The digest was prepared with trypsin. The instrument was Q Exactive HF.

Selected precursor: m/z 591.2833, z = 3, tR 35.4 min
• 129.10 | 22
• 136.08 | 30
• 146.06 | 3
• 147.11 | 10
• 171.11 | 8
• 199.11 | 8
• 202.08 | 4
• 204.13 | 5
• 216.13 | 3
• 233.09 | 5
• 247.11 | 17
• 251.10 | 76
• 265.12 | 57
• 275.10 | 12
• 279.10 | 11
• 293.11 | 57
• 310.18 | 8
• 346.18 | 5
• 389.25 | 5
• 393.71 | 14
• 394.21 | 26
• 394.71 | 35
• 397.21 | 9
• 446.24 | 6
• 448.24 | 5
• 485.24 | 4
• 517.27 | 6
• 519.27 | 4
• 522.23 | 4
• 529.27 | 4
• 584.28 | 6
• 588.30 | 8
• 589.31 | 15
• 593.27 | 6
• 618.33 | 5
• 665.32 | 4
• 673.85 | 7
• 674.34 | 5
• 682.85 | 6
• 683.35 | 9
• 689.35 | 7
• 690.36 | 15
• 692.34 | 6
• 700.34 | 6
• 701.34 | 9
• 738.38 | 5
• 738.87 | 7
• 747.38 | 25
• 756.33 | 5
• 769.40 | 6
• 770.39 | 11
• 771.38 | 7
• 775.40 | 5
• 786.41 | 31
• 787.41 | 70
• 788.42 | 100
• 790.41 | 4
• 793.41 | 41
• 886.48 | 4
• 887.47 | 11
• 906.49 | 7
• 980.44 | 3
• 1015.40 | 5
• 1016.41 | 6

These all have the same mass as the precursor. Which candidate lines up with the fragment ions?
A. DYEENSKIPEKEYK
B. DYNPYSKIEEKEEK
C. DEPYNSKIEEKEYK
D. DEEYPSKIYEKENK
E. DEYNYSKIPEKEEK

Option A. Totals of matched b and y ions: 9 for A, 4 for B, 2 for C, 2 for D and 2 for E.

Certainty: 0.99
Marked peaks: 251.10 = a2, 793.41 = y6, 136.08 = immonium Y, 747.38 = y12^2+, 129.10 = y1-18, 279.10 = b2, 147.11 = y1, 397.21 = y6^2+, 310.18 = y2, 738.87 = y12-17^2+, 906.49 = y7, 673.85 = y11-18^2+, 682.85 = y11^2+, 674.34 = y11-17^2+, 618.33 = y10^2+, 738.38 = y12-18^2+, 775.40 = y6-18